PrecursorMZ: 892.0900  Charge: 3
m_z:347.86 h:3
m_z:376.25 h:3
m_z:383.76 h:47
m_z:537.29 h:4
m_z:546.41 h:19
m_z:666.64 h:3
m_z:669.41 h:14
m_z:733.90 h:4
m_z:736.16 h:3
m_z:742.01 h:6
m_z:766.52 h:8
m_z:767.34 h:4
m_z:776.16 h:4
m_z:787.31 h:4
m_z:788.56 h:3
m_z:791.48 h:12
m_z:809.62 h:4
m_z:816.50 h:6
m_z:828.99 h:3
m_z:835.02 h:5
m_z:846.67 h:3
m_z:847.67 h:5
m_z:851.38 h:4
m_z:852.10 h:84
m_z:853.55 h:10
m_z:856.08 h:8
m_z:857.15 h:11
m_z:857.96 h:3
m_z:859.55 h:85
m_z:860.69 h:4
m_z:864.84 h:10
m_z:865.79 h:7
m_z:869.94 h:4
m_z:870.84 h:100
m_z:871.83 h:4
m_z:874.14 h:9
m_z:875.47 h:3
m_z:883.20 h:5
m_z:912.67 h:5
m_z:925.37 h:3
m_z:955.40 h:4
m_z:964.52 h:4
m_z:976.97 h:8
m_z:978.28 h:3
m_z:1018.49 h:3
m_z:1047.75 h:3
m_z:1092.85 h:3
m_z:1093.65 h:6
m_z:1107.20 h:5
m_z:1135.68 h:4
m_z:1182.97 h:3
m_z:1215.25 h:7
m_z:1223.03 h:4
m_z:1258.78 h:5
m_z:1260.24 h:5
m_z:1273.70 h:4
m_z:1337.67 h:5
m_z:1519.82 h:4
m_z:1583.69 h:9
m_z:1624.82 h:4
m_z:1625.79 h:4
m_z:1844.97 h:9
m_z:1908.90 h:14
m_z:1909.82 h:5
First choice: [TMT6plex]-PARPDPIDMDEDELEM[Oxidation]LSEAR
Probability: 0.99
Modified residues: a TMT 6/10/11-plex tag on the N-terminus and oxidation on M16
Molecular formula: C108[13C]4H181N28[15N]O42S2
Calculated monoisotopic mass: 2673.2465 Da
Precursor mass error: +0.6 ppm
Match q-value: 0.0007
Source protein: Cell division cycle 5-like protein (CDC5L, Q99459)
Residues: 136-156
Residues the ladder does not order: P1-D5, P6-D8, M9-E11, M16-L17, S18-E19, A20-R21
What each peak is:
383.76	b5(2+)
546.41	b8(2+)
669.41	y11(2+) or b10(2+)
733.90	b11(2+)
766.52	b5
767.34	b5 iso1
791.48	b12(2+)
851.38	y7
856.08	b13(2+)
912.67	b14(2+)
964.52	y8
976.97	b15(2+)
1093.65	y9
1107.20	b17(2+)
1215.25	b19(2+)
1583.69	y13
1908.90	y16
1909.82	y16 iso1

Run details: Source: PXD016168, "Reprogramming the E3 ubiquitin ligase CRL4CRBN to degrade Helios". This sample is of Homo sapiens origin. The digest was prepared with trypsin. Data were collected with CID fragmentation on Orbitrap Fusion Lumos. Fragment tolerance: 0.5 m/z.